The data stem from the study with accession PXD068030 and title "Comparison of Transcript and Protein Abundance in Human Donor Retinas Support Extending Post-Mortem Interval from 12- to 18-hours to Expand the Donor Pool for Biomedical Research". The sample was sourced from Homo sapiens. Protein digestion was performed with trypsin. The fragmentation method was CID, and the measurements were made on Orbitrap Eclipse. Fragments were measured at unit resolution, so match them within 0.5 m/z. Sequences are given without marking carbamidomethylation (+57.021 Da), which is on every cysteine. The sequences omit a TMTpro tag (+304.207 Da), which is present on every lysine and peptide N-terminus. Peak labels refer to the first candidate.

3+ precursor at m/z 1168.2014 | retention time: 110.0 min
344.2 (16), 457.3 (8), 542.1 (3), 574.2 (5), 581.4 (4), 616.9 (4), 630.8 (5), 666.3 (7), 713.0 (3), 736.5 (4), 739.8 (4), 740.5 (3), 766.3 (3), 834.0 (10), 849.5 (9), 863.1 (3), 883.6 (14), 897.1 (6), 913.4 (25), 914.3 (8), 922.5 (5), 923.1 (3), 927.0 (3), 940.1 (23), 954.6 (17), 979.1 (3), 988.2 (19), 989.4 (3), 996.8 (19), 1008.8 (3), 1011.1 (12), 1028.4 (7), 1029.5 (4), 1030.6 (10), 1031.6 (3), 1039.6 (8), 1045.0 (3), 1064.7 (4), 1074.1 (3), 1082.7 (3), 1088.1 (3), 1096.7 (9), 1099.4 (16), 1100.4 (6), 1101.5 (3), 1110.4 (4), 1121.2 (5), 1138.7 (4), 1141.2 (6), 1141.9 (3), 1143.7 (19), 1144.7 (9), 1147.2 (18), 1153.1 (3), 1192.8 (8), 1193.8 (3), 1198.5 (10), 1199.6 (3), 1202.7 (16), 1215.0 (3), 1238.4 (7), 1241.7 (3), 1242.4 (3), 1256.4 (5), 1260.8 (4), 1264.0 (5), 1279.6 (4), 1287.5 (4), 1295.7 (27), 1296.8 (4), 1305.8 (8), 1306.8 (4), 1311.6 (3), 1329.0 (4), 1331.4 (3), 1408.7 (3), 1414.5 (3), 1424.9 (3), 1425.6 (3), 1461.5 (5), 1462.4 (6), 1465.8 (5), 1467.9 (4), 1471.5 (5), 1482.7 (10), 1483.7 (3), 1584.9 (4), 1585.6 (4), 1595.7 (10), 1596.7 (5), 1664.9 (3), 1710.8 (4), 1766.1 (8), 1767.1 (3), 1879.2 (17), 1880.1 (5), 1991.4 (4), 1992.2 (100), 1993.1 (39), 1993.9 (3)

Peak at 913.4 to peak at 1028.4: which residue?
The gap comes to 115.0. The residue that fits is aspartate (D), residue mass 115.0.

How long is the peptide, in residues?
27 residues long.

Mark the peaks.
581.4 y(4), 630.8 b(8)²⁺, 666.3 b(9)²⁺, 766.3 b(4), 913.4 y(7), 914.3 y(7) M+1, 954.6 b(13)²⁺, 1011.1 b(14)²⁺, 1028.4 y(8), 1029.5 y(8) M+1, 1030.6 b(15)-H2O²⁺, 1039.6 b(15)²⁺, 1096.7 b(16)²⁺, 1099.4 y(9), 1100.4 y(9) M+1, 1153.1 b(17)²⁺, 1198.5 y(10), 1199.6 y(10) M+1, 1202.7 b(18)²⁺, 1260.8 b(8), 1295.7 y(22)²⁺ or b(20)²⁺, 1311.6 y(11), 1482.7 y(13), 1483.7 y(13) M+1, 1584.9 b(25)²⁺, 1595.7 y(14), 1596.7 y(14) M+1, 1710.8 y(15)

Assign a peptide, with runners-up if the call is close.
GM[Oxidation]EQFPHLAFWQDLGNLVADGCDFVCR
Match probability: 90%
Could also be: n/a